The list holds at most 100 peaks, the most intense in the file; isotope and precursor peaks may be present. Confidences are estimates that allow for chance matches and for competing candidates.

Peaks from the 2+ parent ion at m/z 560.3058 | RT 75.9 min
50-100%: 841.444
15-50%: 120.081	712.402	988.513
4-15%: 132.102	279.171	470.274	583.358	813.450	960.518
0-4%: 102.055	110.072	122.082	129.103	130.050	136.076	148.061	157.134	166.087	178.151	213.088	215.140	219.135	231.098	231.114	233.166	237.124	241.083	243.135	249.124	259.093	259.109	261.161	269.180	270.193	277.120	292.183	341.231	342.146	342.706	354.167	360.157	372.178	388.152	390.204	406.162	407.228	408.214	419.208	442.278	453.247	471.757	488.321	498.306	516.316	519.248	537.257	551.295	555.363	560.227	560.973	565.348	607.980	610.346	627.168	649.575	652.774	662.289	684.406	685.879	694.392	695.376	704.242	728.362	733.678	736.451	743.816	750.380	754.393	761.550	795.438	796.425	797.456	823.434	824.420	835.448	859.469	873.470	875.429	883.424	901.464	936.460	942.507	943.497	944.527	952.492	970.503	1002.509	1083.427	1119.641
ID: RLAELEEFI (99%)
PTMs: none
Molecular formula: C51H82N12O16
Theoretical neutral mass: 1118.5972 Da
Error: -0.1 ppm
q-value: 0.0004
Organism: Homo sapiens
Fragment matches:
  132.10 y1
  279.17 y2
  408.21 y3
  537.26 y4
  270.19 b2
  341.23 b3
  470.27 b4
  583.36 b5
  292.18 b5++
  712.40 b6
  841.44 b7
  988.51 b8
  261.16 y2-H2O
  390.20 y3-H2O
  519.25 y4-H2O
  453.25 b4-NH3
  565.35 b5-H2O
  694.39 b6-H2O
  695.38 b6-NH3
  823.43 b7-H2O
  824.42 b7-NH3
  970.50 b8-H2O
  442.28 a4
  555.36 a5
  684.41 a6
  813.45 a7
  960.52 a8
  215.14 int. EL-CO
  231.10 int. EE-CO
  241.08 int. EE-H2O
  243.14 int. EL
  249.12 int. EF-CO
  259.09 int. EE
  259.11 int. EF-H2O
  277.12 int. EF
  354.17 int. ELE-H2O
  372.18 int. ELE
  388.15 int. EEF-H2O
  406.16 int. EEF
  102.06 E immonium
  120.08 F immonium

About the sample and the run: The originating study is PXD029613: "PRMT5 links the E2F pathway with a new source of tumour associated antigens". Sample source (organism): Homo sapiens. Conditions of this sample: strain: HCT116; material: colon cancer cells. No protease step here; the peptides were measured undigested. Acquisition was done on Orbitrap Fusion Lumos.